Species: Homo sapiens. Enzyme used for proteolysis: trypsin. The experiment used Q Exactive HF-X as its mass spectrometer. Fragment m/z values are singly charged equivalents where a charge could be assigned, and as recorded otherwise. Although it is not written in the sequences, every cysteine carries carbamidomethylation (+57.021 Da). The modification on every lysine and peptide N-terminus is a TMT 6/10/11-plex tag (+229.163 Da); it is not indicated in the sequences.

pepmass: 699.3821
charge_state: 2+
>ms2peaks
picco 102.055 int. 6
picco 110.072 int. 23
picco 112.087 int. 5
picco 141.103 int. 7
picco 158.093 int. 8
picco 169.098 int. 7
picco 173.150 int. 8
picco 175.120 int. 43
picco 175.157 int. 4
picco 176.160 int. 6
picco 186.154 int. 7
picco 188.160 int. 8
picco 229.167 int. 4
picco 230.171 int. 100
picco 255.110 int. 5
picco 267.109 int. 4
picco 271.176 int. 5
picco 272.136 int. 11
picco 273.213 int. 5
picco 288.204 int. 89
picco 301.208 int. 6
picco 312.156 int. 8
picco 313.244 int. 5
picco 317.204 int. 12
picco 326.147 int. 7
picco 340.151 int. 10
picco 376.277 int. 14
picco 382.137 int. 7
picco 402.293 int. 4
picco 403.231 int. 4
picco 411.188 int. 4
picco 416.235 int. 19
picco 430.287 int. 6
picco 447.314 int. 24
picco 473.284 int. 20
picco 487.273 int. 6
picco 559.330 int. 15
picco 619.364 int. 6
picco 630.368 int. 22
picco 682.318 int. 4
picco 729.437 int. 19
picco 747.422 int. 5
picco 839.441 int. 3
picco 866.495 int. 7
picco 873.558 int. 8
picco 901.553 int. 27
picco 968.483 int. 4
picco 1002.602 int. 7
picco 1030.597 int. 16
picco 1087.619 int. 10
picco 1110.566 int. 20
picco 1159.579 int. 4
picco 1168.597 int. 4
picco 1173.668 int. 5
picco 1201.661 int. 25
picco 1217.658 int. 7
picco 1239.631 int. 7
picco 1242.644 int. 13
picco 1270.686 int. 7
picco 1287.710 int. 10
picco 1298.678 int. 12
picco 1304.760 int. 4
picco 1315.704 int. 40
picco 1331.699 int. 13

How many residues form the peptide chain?
It has 10 residues.

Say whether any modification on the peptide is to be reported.
None.

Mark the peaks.
175.120: y1, 288.204: y2, 403.231: y3, 839.441: y7, 968.483: y8, 317.204: b1, 430.287: b2, 559.330: b3, 630.368: b4, 729.437: b5, 866.495: b6, 1110.566: b8, 158.093: y1-17, 271.176: y2-17, 402.293: a2, 382.137: internal-HED, 102.055: Imm-E, 110.072: Imm-H, 112.087: Imm-R-17, 230.171: intact tag

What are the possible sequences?
SIEAVHEDIR (confidence 99%)

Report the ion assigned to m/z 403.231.
That's y3 at m/z 403.231, in other words the last 3 residues (DIR), charge 1+.

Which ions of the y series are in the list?
y1, y2, y3, y7 and y8.